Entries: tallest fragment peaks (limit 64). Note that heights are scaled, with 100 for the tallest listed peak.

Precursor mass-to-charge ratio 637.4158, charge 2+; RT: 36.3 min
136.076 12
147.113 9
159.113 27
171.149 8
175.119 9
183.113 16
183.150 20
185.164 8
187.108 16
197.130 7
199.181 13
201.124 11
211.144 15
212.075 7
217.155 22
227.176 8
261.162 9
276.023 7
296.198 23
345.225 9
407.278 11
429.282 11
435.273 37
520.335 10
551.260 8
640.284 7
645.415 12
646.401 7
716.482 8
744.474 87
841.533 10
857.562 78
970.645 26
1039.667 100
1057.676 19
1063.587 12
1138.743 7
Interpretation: VVVHPLVLLSVV (prob. 0.99)
Formula: C62H108N14O14; Precursor error: +0.1 ppm; Intensity explained: 80%; Protein match: 26S proteasome non-ATPase regulatory subunit 7 (Psmd7, P26516); Protein positions: 9-20; Organism: Mus musculus
Fragment assignments: 1039.667 (b10-H2O) | 744.474 (b7) | 857.562 (b8) | 435.273 (b4) | 159.113 (int. SV-CO) | 970.645 (b9) | 217.155 (y2) | 183.150 (int. PL-CO) | 1057.676 (b10) | 183.113 (int. LS-H2O) | 187.108 (int. SV) | 211.144 (int. PL) | 199.181 (int. LL-CO) | 645.415 (b6) | 429.282 (b8++) | 201.124 (int. LS) | 407.278 (a4) | 520.335 (b10-H2O++) | 171.149 (a2) | 227.176 (int. LL) | 716.482 (a7) | 1138.743 (b11-H2O)

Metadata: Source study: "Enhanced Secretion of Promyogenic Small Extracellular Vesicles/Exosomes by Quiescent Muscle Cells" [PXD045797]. The specimen is from Mus musculus. Conditions of this sample: strain: C2C12A2 myoblast subclone; material: small extracellular vesicles (exosomes) from culture supernatant; extract: ultracentrifugation exosome pellet, SDS-PAGE in-gel trypsin digest. Digestion enzyme: trypsin. Acquisition details: instrument Orbitrap Exploris 240, fragmentation HCD.